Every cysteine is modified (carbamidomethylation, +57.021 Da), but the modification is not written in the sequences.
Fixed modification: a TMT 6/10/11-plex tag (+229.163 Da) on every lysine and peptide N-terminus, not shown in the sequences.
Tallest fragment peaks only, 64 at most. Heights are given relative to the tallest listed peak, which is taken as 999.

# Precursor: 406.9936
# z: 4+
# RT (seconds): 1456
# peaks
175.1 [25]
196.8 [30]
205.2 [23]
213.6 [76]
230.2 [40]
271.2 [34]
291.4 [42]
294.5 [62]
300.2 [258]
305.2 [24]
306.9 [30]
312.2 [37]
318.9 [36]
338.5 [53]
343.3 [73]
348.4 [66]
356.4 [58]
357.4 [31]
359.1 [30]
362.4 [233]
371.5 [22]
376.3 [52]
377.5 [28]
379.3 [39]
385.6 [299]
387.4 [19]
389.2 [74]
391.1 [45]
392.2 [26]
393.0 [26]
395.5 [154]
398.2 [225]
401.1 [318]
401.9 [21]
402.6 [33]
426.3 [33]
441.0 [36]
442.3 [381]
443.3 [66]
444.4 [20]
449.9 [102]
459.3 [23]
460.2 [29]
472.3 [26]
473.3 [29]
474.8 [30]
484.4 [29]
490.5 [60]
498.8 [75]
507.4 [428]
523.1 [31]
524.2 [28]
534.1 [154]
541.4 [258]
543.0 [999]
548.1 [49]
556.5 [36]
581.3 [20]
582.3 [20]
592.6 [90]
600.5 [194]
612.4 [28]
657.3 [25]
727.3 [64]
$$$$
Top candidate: IVVADKDNHR (confident, 99%)
Mods: only the fixed ones
Calculated monoisotopic mass: 1623.9462 Da
Error: -0.6 ppm
Share of listed intensity explained: 58%
Cleavages seen: 8 of 9
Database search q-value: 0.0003
Source protein: E3 ubiquitin-protein ligase TRIM71 (TRIM71, Q2Q1W2)
Measured neutral mass: 1623.945 Da
Residues the ladder does not order: K6-D7
Peak identities:
mz,ion
175.1,y_1
300.2,y_5+++
312.2,y_2
343.3,b_1
362.4,y_7+++
395.5,y_8+++
426.3,y_3
442.3,b_2
443.3,b_2 13C
449.9,y_5++
507.4,y_6++
534.1,b_6-H2O++ or y_7-H2O++
541.4,b_3 or y_4
543.0,y_7++ or b_6++
592.6,y_8++
600.5,b_7++
612.4,b_4

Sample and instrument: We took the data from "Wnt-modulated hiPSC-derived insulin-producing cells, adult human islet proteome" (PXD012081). The specimen is from Homo sapiens. Sample details: run type: fraction series; material: hiPSC-derived pancreatic endocrine cells and adult pancreatic islets (mixed in TMT pool); extract: basic pH reversed-phase peptide fraction. Proteolytic enzyme: trypsin. Spectra from Orbitrap Fusion, fragmentation method CID. Low-resolution MS/MS; allow 0.5 m/z on fragment masses.